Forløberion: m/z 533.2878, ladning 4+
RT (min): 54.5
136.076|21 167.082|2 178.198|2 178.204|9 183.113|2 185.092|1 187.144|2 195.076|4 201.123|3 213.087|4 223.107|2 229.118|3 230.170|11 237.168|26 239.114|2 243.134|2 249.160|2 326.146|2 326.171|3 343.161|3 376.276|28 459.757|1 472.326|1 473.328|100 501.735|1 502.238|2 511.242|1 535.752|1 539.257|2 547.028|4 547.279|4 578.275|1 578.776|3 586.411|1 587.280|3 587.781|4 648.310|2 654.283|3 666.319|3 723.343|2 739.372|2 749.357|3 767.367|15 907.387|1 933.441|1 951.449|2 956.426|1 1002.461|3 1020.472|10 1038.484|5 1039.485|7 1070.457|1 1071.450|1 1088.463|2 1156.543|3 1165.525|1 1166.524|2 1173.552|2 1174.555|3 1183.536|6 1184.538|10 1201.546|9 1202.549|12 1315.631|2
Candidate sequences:
#1 LDNVSHTPSSYIETLPK(tmt) (confident, 99%)
Modified residues: a TMT 6/10/11-plex tag on K17
Backbone bonds with an ion: 10 of 16
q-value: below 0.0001
Source protein: Nucleosome assembly protein 1-like 4 (Nap1l4, Q78ZA7)
Position in protein: 45-61
Protein's organism: Mus musculus
Precursor neutral mass: 2129.122 Da
Order not shown by the fragments: L1-D2, V4-H6, P8-S9, I12-T14
Annotated peaks:
136.076 → immonium Y
167.082 → int PS-H2O
185.092 → int PS
201.123 → a2
229.118 → b2
230.170 → cleaved tag
237.168 → y2++
239.114 → int HT
243.134 → int IE
326.146 → int SHT
343.161 → b3
376.276 → y1
473.328 → y2
586.411 → y3
648.310 → b6-H2O
666.319 → b6
739.372 → a7
749.357 → b7-H2O
767.367 → b7
933.441 → b9-H2O
951.449 → b9
1020.472 → b10-H2O
1038.484 → b10
1173.552 → a11
1174.555 → a11 isotope
1183.536 → b11-H2O
1201.546 → b11
1202.549 → b11 isotope

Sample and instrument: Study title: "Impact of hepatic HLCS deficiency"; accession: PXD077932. The sample was prepared from Mus musculus. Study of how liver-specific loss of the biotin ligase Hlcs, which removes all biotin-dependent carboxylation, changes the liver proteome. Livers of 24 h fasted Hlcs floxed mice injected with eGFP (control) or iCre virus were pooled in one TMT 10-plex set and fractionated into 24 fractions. Experimental condition: run type: fraction series; material: liver; genotype: Hlcs floxed; time: 24 h fasted; tmt mix: eGFP-injected control and iCre-injected Hlcs liver knockout; fraction: 16. The digestion used trypsin. Measured on Orbitrap Fusion Lumos (HCD).